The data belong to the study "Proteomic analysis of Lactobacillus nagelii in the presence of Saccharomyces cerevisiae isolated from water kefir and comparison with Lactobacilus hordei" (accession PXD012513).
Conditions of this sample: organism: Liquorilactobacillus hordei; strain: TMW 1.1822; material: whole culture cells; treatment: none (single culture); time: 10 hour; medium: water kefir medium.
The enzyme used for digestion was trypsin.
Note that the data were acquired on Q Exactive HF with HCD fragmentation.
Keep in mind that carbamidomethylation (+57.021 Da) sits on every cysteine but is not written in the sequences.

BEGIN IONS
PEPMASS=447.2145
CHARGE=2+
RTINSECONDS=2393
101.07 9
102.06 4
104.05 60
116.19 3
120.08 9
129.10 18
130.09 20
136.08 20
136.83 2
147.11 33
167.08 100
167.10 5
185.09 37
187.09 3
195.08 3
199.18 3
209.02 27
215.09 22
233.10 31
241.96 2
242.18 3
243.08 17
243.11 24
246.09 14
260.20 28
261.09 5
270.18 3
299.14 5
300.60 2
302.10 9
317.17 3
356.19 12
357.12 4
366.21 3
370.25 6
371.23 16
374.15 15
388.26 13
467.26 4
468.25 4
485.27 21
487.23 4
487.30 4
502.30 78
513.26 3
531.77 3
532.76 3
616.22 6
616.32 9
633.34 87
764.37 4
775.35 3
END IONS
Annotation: 147.11: y1 +K, 260.20: y2 +L, 388.26: y3 +Q, 502.30: y4 +N, 633.34: y5 +M, 317.17: y5++, 764.37: y6 +M, 261.09: b2 +EM, 129.10: y1-H2O, 130.09: y1-NH3, 242.18: y2-H2O, 370.25: y3-H2O, 371.23: y3-NH3, 485.27: y4-NH3, 616.32: y5-NH3, 243.08: b2-H2O, 616.22: b5-H2O, 102.06: a1, 233.10: a2, 243.11: internal NQ, 246.09: internal MN, 356.19: internal NQL, 374.15: internal MNQ, 487.23: internal MNQL, 101.07: immonium Q, 104.05: immonium M
Best hit: EMMNQLK
Confidence: almost certain, 99%
Calculated monoisotopic mass: 892.4147 Da
Precursor mass error: -0.2 ppm
Intensity explained: 65%
Taxon: Liquorilactobacillus hordei